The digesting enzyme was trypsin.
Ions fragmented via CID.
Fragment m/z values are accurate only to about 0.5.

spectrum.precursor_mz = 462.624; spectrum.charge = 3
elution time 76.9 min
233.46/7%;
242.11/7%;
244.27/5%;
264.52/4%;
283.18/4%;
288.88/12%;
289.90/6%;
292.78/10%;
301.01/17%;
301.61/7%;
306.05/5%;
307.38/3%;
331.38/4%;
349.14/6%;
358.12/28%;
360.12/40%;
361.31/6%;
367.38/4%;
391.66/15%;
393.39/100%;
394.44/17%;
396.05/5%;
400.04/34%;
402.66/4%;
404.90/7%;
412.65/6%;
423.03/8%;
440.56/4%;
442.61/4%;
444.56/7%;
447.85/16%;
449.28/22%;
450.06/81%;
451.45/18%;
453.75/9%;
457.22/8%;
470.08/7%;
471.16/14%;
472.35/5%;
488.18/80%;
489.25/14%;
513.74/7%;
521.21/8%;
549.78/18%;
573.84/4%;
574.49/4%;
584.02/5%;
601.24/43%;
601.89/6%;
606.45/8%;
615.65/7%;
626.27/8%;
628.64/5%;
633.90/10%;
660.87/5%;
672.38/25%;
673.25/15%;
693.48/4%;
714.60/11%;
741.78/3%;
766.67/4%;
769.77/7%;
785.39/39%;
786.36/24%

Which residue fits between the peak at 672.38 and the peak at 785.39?
The distance between the peaks is 113.01, which fits the residue mass of leucine or isoleucine (L/I), 113.08.

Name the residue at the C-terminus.
R, arginine.

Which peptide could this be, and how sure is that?
[+229.1629]-MLVVLLQANR (confident)

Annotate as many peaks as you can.
y3+ 360.12 | y4+ 488.18 | y5+ 601.24 | y5++ 301.01 | y6++ 358.12 | b4+ 672.38 | b5+ 785.39 | b5++ 393.39 | b6++ 450.06 | b8++ 549.78 | y4-NH3+ 471.16 | y3+ isotope 361.31 | y4-NH3+ isotope 472.35 | y4+ isotope 489.25 | b5+ isotope 786.36